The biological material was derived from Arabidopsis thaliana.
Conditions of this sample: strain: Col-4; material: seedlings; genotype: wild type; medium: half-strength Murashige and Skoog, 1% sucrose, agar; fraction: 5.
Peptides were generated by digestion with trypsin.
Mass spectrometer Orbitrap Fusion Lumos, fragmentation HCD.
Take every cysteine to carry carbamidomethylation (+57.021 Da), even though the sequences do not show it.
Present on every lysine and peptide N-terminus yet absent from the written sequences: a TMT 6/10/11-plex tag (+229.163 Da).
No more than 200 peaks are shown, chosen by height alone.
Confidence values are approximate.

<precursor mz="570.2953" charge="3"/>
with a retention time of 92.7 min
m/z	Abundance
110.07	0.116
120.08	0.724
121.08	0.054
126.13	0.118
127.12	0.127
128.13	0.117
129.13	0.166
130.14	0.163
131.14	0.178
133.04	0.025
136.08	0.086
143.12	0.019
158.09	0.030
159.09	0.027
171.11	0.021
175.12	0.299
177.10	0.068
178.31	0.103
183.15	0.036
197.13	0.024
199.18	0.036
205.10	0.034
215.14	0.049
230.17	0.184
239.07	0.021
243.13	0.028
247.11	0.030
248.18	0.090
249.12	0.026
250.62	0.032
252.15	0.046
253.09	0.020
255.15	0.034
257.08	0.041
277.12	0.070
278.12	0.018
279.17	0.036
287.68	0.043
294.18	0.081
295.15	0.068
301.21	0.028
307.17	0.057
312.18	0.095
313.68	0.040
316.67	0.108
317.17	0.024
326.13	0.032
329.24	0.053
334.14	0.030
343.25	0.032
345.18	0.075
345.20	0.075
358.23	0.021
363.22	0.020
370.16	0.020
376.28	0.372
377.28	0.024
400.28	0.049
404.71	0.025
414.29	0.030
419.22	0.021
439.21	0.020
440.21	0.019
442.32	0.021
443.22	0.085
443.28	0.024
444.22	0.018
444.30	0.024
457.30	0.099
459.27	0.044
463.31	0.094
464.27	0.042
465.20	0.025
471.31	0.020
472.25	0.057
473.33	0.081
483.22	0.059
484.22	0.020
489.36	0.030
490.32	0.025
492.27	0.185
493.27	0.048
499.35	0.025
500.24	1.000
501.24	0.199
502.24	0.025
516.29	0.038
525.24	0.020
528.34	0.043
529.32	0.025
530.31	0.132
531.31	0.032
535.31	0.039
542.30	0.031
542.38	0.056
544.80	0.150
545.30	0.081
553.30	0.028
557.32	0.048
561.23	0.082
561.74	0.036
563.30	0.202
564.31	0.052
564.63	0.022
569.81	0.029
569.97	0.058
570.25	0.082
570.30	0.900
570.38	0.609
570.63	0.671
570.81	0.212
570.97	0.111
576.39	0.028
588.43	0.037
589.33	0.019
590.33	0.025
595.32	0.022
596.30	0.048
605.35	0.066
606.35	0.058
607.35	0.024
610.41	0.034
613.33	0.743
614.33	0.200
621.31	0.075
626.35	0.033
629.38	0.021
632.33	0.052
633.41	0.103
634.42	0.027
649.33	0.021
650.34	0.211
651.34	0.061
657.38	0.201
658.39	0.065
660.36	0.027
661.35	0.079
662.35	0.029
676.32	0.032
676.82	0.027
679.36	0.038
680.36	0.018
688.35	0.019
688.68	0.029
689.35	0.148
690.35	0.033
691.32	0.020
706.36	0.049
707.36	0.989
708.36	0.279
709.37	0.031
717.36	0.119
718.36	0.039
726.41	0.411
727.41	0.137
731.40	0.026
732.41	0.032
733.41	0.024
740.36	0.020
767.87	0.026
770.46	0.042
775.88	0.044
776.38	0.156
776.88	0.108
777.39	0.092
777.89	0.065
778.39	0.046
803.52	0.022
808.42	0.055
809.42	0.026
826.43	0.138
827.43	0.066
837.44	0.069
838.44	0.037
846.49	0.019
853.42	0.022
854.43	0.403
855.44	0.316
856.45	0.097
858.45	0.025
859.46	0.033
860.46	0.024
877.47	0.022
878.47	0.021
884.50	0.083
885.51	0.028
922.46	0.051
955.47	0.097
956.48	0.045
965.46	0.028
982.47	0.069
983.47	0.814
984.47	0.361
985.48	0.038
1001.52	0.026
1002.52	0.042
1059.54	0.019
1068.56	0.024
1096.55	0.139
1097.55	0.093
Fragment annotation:
ion	m/z
y1 +R	175.12
y2 +H	312.18
y3 +M	443.22
y4 +G	500.24
y4^2+	250.62
y5 +L	613.33
y5^2+	307.17
y6 +L	726.41
y8 +FE	1002.52
y9 +G	1059.54
b1 +D	345.20
b2 +F	492.27
b3 +A	563.30
b4 +S	650.34
b5 +G	707.36
b6 +F	854.43
b7 +E	983.47
b8 +L	1096.55
y1-NH3	158.09
y2-NH3	295.15
y4-NH3	483.22
y5-NH3	596.30
y7-H2O	837.44
y7-H2O^2+	419.22
b4-H2O	632.33
b5-H2O	689.35
b7-H2O	965.46
a2	464.27
a3	535.31
a5	679.36
a6	826.43
a7	955.47
a8	1068.56
internal LG-CO	143.12
internal LG	171.11
internal GF-CO	177.10
internal GF	205.10
internal EL-CO	215.14
internal EL	243.13
internal FE-CO	249.12
internal FE	277.12
internal GMH	326.13
internal GFE	334.14
internal LGMH	439.21
immonium H	110.07
immonium F	120.08
whole tag	230.17
tag reporter	126.13
tag reporter	127.12
tag reporter	128.13
tag reporter	129.13
tag reporter	130.14
tag reporter	131.14
immonium F M+1	121.08
internal FE M+1	278.12
y3 M+1	444.22
y4-NH3 M+1	484.22
b2 M+1	493.27
y4 M+1	501.24
b3 M+1	564.31
y5 M+1	614.33
b4 M+1	651.34
a5 M+1	680.36
b5-H2O M+1	690.35
b5 M+1	708.36
y6 M+1	727.41
a6 M+1	827.43
y7-H2O M+1	838.44
a7 M+1	956.48
b7 M+1	984.47
b7 M+2	985.48
b8 M+1	1097.55
Match: DFASGFELLGMHR
Probability correct: 99%
Alternative assignments: none close
Precursor error: +2.0 ppm
Explained intensity: 55%
Observed mass: 1707.864 Da
Residues the ladder does not order: none